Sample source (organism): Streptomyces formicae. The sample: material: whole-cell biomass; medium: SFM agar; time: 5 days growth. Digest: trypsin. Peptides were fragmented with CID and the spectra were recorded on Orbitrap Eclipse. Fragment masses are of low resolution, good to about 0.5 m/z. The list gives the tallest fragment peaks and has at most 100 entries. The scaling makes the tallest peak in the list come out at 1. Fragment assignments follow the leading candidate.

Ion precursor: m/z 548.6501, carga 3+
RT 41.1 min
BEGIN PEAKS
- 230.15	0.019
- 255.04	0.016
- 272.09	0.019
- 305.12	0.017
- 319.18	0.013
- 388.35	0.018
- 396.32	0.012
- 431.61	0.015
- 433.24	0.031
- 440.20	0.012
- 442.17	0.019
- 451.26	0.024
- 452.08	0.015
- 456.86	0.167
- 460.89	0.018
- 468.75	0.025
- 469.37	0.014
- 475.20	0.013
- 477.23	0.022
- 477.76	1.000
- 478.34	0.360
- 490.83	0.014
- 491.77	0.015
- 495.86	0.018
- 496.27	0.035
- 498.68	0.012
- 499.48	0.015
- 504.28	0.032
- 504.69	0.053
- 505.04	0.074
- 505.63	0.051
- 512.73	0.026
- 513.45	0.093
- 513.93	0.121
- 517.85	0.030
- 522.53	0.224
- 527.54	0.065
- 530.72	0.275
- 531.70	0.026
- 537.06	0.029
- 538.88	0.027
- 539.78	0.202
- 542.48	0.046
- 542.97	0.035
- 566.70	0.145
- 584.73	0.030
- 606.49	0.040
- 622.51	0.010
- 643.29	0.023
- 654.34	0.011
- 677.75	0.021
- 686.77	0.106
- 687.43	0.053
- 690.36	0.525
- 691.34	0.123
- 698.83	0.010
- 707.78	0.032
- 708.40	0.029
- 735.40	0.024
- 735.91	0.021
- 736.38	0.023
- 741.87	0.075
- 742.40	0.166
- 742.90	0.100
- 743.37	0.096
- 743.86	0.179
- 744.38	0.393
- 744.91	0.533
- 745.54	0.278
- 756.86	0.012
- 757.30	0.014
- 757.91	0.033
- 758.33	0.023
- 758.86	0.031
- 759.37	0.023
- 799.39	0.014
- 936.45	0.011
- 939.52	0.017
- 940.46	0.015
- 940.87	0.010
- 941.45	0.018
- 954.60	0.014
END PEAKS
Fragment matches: 477.76 [y5++], 606.49 [y8++], 433.24 [b1], 504.28 [b2], 690.36 [b4], 686.77 [b7++], 735.40 [b8++], 691.34 [b4 iso1]
Proposed sequence: [TMTpro]-QAADYSK[TMTpro]PR (99%)
Calculated monoisotopic mass: 1642.9288 Da
Intensity explained: 28%
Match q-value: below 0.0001
Measured neutral mass: 1642.928 Da
Residues whose order the peaks leave open: A3-D4, Y5-K7